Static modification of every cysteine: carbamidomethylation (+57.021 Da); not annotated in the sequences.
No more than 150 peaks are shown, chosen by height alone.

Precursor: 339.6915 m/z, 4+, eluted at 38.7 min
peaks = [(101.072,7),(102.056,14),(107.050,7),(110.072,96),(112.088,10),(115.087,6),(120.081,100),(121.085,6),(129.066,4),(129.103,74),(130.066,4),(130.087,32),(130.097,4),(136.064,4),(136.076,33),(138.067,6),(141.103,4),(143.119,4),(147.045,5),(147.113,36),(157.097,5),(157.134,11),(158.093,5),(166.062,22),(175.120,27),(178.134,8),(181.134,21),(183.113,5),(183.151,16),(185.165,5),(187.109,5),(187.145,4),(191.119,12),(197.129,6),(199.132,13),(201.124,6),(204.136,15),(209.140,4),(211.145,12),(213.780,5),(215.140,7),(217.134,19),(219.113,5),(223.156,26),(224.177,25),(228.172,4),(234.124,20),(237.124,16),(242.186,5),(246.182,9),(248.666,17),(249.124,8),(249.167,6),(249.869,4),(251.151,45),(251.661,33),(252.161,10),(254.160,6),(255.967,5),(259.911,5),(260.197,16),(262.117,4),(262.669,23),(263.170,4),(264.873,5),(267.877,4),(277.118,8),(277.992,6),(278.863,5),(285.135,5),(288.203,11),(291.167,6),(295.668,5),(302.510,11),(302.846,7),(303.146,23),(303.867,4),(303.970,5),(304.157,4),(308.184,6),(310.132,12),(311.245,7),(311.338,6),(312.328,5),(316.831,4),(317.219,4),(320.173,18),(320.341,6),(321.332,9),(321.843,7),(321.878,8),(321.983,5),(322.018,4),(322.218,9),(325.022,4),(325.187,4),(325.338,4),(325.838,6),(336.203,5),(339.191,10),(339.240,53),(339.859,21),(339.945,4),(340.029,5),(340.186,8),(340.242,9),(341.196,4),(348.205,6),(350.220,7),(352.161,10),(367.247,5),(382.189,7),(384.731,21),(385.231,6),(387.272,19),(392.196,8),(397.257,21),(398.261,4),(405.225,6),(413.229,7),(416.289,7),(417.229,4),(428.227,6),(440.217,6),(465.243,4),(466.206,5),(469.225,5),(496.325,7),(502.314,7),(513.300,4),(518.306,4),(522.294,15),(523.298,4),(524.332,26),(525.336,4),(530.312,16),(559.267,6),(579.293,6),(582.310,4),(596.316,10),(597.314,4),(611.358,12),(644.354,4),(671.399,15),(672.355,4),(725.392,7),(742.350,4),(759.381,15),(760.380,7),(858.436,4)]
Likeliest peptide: TYRPLNDVHIK
Est. probability: 0.99
Modifications: none
Chemical formula: C61H98N18O17
Mass error: +0.9 ppm
Intensity explained: 28%
Bond coverage: 6 of 10
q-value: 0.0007
From protein: Peptidyl-prolyl cis-trans isomerase-like 3 (PPIL3, Q9H2H8)
Location: 140-150
Taxon: Homo sapiens
Assignments:
imm(H)	110.072
imm(R-NH3)	112.088
y1-H2O	129.103
y1-NH3	130.087
imm(Y)	136.076
y1	147.113
y3^2+	199.132
a2	237.124
y2-H2O	242.186
y4^2+	248.666
y4^2+ isotope	249.167
y2	260.197
int. PLN	325.187
int. VHI	350.220
int. DVH	352.161
int. RPL	367.247
y3	397.257
y3 isotope	398.261
int. PLND	440.217
int. DVHI	465.243
int. NDVH	466.206
y4	496.325
int. YRPL	530.312
b10-H2O^2+	596.316
y5	611.358
y6	725.392
Probable co-eluting peptide: AFELMHSGK (3+, m/z 340.50): y2 204.136, b2 219.113, y3 291.167, y4 428.227, y5 559.267, y6 672.355

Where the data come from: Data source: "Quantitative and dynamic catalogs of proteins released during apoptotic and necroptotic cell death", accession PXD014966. organism=Homo sapiens. Sample details: time: 7 h; method: label-free. Enzyme used for proteolysis: trypsin. Fragment ions were generated by HCD.